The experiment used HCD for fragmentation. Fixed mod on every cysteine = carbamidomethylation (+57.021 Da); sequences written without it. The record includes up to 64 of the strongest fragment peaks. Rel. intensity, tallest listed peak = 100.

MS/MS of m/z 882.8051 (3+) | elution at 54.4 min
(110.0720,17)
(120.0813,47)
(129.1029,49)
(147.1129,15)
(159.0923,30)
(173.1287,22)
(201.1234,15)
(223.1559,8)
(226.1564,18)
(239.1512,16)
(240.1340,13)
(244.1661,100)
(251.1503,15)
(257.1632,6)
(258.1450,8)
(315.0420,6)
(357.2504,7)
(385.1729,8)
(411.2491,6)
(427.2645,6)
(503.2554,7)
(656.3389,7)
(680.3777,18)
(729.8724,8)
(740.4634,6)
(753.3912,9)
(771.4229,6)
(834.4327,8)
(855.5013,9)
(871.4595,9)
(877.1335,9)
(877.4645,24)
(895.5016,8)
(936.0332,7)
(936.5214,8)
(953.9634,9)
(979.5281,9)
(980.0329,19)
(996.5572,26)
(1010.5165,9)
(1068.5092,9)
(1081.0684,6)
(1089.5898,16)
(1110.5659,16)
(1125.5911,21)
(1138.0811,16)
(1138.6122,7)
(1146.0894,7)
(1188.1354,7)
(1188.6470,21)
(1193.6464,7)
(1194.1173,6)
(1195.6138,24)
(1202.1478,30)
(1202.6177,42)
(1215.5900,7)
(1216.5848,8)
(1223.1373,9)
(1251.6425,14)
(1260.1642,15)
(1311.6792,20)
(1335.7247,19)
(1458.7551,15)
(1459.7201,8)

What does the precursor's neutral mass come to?
2645.393 Da, which is the difference m/z − 1.00728 multiplied by 3.

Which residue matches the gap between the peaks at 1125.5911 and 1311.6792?
Measured gap 186.0881 versus residue mass 186.0793: a match to tryptophan (W).

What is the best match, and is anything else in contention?
KQGLSLIDSFVFWETSKGEHLPK
Confidence in the match: 99%

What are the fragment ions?
110.0720 is imm. H, 120.0813 is imm. F, 129.1029 is y1-H2O, 147.1129 is y1, 159.0923 is imm. W, 173.1287 is internal LS-CO, 201.1234 is internal LS, 223.1559 is internal HL-CO, 226.1564 is y2-H2O, 239.1512 is b2-H2O, 240.1340 is b2-NH3, 244.1661 is y2, 251.1503 is internal HL, 257.1632 is b2, 258.1450 is internal GLS, 357.2504 is y3, 427.2645 is b4, 656.3389 is y11++, 680.3777 is y6, 729.8724 is y12++, 740.4634 is b7, 855.5013 is b8, 877.1335 is prec-NH3+++, 877.4645 is prec-NH3+++ iso1, 895.5016 is y8, 953.9634 is y16++, 979.5281 is y9-NH3, 996.5572 is y9, 1010.5165 is y17++, 1089.5898 is b10, 1110.5659 is y19++, 1125.5911 is y10, 1188.6470 is b11, 1195.6138 is y21++, 1311.6792 is y11, 1335.7247 is b12, 1458.7551 is y12

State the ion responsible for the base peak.
Peak at m/z 244.1661, assigned y2: the last 2 residues (PK), charge 1+.

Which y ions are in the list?
y1, y2, y3, y6, y8, y9, y10, y11, y12, y16, y17, y19 and y21.

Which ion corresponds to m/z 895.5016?
Assignment for m/z 895.5016: y8, i.e. the last 8 residues (SKGEHLPK), charge 1+.

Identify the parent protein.
Raftlin-2 (RFTN2, Q52LD8), residues 293 to 315.